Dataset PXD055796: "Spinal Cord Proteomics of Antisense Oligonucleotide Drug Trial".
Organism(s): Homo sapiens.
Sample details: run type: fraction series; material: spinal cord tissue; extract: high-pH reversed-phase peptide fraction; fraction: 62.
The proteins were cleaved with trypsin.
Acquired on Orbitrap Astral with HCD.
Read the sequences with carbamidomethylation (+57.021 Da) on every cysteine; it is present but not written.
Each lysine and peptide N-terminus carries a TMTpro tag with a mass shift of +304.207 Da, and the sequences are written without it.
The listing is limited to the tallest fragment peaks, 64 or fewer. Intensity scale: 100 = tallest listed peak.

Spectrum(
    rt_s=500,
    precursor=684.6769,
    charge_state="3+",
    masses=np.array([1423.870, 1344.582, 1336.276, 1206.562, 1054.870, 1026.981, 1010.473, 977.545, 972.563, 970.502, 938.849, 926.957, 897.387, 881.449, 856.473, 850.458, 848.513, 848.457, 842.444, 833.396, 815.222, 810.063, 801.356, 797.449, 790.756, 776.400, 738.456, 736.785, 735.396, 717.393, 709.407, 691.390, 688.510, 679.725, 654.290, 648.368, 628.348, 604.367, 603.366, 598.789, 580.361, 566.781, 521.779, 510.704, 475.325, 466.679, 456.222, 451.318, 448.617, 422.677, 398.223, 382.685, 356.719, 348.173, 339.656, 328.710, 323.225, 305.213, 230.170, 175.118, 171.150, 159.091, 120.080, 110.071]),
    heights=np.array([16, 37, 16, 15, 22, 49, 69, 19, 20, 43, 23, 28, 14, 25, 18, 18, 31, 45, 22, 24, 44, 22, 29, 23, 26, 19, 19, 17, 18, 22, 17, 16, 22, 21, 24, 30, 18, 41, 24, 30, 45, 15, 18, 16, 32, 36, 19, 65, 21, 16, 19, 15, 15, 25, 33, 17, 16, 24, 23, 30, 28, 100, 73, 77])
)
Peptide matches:
1. M[Oxidation]NESDIWFEEK [99%]
Modified residues: oxidation on M1; Molecular formula: C79[13C]14H140N16[15N]4O29S; Mass error: -3.8 ppm; Intensity explained: 27%; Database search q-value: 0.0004; Protein: Sorting nexin-1 (SNX1, Q13596); Position in protein: 302-312; Observed mass: 2051.009 Da
Labelled peaks: 120.080 [immonium F]; 159.091 [immonium W]; 305.213 [cleaved tag]; 451.318 [y1]; 521.779 [y5 2+]; 580.361 [y2]; 691.390 [y3-H2O]; 709.407 [y3]; 833.396 [b5-CH4SO]; 856.473 [y4]; 897.387 [b5]; 1010.473 [b6]